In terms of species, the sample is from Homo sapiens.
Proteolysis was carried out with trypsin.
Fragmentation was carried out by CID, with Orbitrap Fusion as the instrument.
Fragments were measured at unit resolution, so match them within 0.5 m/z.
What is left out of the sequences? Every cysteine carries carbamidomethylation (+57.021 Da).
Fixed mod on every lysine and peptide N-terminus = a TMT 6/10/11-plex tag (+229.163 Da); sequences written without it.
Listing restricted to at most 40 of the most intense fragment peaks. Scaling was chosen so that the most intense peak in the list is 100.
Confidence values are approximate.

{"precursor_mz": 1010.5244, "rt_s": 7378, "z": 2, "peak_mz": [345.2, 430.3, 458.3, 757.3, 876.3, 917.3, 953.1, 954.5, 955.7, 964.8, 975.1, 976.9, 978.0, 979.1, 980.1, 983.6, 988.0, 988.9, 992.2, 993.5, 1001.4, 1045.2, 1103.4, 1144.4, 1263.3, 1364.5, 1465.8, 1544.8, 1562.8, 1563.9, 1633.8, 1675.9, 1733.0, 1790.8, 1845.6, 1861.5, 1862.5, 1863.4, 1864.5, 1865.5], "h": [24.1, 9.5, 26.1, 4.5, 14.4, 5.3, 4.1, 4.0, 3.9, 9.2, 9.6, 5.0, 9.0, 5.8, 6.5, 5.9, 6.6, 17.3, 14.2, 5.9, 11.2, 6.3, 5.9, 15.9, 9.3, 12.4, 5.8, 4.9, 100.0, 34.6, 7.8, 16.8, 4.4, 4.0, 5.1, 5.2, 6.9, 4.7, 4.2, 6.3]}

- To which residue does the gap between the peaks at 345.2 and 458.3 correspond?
  The gap is 113.1, which matches leucine or isoleucine (L/I), residue mass 113.1.

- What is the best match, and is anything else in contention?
  DIPTTCQVSCLEVLR
Confidence in the match: 0.99
Next best: -

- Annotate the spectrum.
  345.2 [b1]; 430.3 [a2]; 458.3 [b2]; 757.3 [b5]; 876.3 [y7]; 917.3 [b6]; 975.1 [y8]; 1001.4 [precursor-H2O^2+]; 1045.2 [b7]; 1103.4 [y9]; 1144.4 [b8]; 1263.3 [y10]; 1364.5 [y11]; 1465.8 [y12]; 1544.8 [y13-H2O]; 1562.8 [y13]; 1563.9 [y13 iso1]; 1633.8 [b12]; 1675.9 [y14]; 1733.0 [b13]; 1845.6 [b14]